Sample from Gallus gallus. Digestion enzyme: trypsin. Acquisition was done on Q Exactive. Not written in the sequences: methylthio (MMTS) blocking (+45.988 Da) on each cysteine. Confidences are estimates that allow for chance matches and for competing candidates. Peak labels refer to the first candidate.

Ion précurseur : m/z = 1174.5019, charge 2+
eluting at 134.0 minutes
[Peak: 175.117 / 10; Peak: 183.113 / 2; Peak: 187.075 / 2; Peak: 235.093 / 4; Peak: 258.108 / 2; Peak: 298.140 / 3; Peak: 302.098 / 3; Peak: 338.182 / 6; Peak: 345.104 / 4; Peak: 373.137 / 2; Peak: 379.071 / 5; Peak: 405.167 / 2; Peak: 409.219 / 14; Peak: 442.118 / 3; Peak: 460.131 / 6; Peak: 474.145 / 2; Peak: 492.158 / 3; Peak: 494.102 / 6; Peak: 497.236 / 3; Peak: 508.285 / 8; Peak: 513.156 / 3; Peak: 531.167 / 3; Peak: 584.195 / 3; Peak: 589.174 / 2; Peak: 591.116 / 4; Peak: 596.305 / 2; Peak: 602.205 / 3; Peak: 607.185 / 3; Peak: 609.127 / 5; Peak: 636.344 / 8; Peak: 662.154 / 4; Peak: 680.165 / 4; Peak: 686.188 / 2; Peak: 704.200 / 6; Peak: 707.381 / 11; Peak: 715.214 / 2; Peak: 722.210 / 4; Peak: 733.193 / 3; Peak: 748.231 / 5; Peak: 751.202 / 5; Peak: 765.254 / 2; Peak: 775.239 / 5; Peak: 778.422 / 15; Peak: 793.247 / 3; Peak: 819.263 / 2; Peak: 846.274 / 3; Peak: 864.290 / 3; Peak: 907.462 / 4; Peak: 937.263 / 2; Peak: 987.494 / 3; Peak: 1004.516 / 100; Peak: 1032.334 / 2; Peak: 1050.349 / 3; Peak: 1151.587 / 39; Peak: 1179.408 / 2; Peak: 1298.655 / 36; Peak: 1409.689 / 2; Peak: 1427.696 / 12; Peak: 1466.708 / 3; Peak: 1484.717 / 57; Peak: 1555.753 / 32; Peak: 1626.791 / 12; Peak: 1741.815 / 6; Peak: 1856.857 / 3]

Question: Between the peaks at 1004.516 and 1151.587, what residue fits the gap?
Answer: The difference is 147.071, which corresponds to phenylalanine (F), residue mass 147.068.

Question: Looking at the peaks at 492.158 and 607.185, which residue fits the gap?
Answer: Gap 115.027: aspartate (D), residue mass 115.027.

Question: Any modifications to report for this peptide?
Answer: None.

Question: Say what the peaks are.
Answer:
y1 +R: 175.117
y2 +Y: 338.182
y3 +A: 409.219
y4 +V: 508.285
y5 +Q: 636.344
y6 +A: 707.381
y7 +A: 778.422
y8 +E: 907.462
y9 +P: 1004.516
y10 +F: 1151.587
y11 +F: 1298.655
y12 +E: 1427.696
y13 +G: 1484.717
y14 +A: 1555.753
y15 +A: 1626.791
y16 +D: 1741.815
y17 +D: 1856.857
b5: 492.158
b6 +D: 607.185
b7 +D: 722.210
b8 +A: 793.247
b9 +A: 864.290
b11 +GE: 1050.349
y9-NH3: 987.494
y12-H2O: 1409.689
y13-H2O: 1466.708
b3-H2O: 302.098
b5-H2O: 474.145
b6-H2O: 589.174
b7-H2O: 704.200
b8-H2O: 775.239
b9-H2O: 846.274
b11-H2O: 1032.334
b12-H2O: 1179.408
a2: 235.093
a8: 765.254
int(DAA): 258.108
int(PEA): 298.140
int(GGDD): 345.104
int(DDAA): 373.137
int(CGGD): 379.071
int(PEAAQ): 497.236
int(PEAAQV): 596.305

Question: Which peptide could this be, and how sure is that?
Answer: LCGGDDDAAGEFFPEAAQVAYR
Chance of being right: 99%

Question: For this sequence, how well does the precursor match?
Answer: The calculated value is m/z 1174.5015, and the resulting error is +0.3 ppm.

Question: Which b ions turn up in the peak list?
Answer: b5, b6, b7, b8, b9 and b11.

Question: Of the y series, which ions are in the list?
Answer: y1, y2, y3, y4, y5, y6, y7, y8, y9, y10, y11, y12, y13, y14, y15, y16 and y17.

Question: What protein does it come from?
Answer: Annexin (Q6B344), residues 318 to 339; the same sequence is also encoded elsewhere (other genes: 1).